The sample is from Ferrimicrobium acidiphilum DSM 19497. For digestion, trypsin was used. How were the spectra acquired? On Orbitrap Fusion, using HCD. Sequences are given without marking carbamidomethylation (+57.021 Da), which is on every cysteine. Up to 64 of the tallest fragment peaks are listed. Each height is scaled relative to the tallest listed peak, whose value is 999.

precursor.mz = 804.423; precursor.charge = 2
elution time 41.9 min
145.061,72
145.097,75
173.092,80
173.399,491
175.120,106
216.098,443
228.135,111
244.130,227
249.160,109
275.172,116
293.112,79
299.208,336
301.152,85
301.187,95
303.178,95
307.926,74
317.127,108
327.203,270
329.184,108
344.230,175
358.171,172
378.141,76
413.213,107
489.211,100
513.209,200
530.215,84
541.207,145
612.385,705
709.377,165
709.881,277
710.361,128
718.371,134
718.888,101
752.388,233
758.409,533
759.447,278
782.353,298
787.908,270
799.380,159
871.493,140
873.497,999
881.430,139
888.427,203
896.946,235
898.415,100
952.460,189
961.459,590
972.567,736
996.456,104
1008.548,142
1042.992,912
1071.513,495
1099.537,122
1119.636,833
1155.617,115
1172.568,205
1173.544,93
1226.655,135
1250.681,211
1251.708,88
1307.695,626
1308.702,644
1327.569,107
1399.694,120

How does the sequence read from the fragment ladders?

Charge 2+ and m/z 804.423 put the neutral mass of the precursor at 1606.831 Da.

Start at 19.018 (water plus a proton) and follow the y series from the C-terminus:
y1 175.120: +156.102 = R
y2 303.178: +128.058 = Q
y 612.385: +309.207 = an unresolved gap
y 759.447: +147.062 = F
y 873.497: +114.050 = N
y 972.567: +99.070 = V
y 1119.636: +147.069 = F
y 1250.681: +131.045 = M
y 1307.695: +57.014 = G
Mass difference, last y ion to MH+: 300.14 = an unresolved gap

Start at 1.007 (a proton) and follow the b series from the N-terminus:
b2 173.092: +172.085 = a gap consistent with A + T
b3 301.152: +128.060 = Q
b4 358.171: +57.019 = G
b5 489.211: +131.040 = M
b 996.456: +507.245 = an unresolved gap

Together the steps give [172.085 Da]QGMFVNF[309.207 Da]QR, with each open stretch written as its mass.

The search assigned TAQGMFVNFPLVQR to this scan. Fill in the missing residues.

172.085: TA, 172.085 by calculation
309.207: PLV, 309.205 by calculation
The peptide's calculated mass is 1606.829 Da.

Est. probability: 99%
Annotation: 175.12: y1 | 303.18: y2 | 612.39: y5 | 759.45: y6 | 873.50: y7 | 972.57: y8 | 1119.64: y9 | 1250.68: y10 | 1307.70: y11 | 718.37: y12++ | 173.09: b2 | 301.15: b3 | 358.17: b4 | 489.21: b5 | 996.46: b9 | 145.10: a2 | 317.13: QGM internal | 1308.70: y11 M+1